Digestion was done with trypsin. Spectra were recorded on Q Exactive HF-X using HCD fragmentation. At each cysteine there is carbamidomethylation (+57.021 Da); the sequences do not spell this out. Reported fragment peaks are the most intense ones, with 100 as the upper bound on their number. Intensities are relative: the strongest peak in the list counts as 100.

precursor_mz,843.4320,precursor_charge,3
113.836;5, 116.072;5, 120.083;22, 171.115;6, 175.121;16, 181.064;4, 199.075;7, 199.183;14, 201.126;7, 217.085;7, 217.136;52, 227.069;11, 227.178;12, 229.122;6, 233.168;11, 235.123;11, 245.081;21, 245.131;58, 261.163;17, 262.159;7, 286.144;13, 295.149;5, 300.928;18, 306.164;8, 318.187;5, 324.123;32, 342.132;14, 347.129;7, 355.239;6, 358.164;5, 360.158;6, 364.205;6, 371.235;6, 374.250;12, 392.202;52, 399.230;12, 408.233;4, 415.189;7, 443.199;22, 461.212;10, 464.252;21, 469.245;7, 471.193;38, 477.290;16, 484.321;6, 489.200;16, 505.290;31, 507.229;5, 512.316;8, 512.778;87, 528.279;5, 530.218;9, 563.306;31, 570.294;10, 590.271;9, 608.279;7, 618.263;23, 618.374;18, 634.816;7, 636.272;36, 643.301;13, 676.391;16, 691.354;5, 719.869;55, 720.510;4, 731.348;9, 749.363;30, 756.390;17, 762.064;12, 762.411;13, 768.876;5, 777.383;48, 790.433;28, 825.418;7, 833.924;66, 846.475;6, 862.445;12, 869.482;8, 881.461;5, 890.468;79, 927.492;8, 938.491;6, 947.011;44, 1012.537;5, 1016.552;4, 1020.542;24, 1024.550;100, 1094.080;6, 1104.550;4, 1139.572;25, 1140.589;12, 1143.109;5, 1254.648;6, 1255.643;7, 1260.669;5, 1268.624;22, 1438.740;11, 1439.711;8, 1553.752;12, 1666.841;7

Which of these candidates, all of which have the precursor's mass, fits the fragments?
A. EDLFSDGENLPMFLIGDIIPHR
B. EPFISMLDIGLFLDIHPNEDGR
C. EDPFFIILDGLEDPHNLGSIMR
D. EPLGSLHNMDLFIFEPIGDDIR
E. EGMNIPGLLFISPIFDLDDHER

Option C. Count of matched b and y ions: 4 for A, 1 for B, 30 for C, 1 for D and 1 for E.

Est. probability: 99%
Explained peaks: 175.121 = y1; 306.164 = y2; 563.306 = y5; 676.391 = y6; 790.433 = y7; 927.492 = y8; 464.252 = y8++; 1024.550 = y9; 512.778 = y9++; 1139.572 = y10; 570.294 = y10++; 1268.624 = y11; 634.816 = y11++; 691.354 = y12++; 1438.740 = y13; 719.869 = y13++; 1553.752 = y14; 777.383 = y14++; 1666.841 = y15; 833.924 = y15++; 890.468 = y16++; 947.011 = y17++; 1020.542 = y18++; 1094.080 = y19++; 245.081 = b2; 342.132 = b3; 489.200 = b4; 636.272 = b5; 749.363 = b6; 862.445 = b7; 1260.669 = b11; 245.131 = y4-NH3++; 768.876 = y14-NH3++; 825.418 = y15-NH3++; 881.461 = y16-H2O++; 938.491 = y17-NH3++; 227.069 = b2-H2O; 324.123 = b3-H2O; 471.193 = b4-H2O; 618.263 = b5-H2O; 731.348 = b6-H2O; 217.085 = a2; 461.212 = a4; 608.279 = a5; 171.115 = internal GL; 199.183 = internal II-CO; 201.126 = internal SI; 227.178 = internal II; 229.122 = internal LD; 233.168 = internal FI-CO; 235.123 = internal PH; 261.163 = internal FI; 286.144 = internal LDG; 295.149 = internal FF; 358.164 = internal LED; 360.158 = internal DPF; 371.235 = internal LGSI; 374.250 = internal FII; 392.202 = internal PFF; 399.230 = internal ILDG; 408.233 = internal FFI; 415.189 = internal DGLE; 505.290 = internal PFFI; 507.229 = internal DPFF; 618.374 = internal PFFII; 120.083 = imm F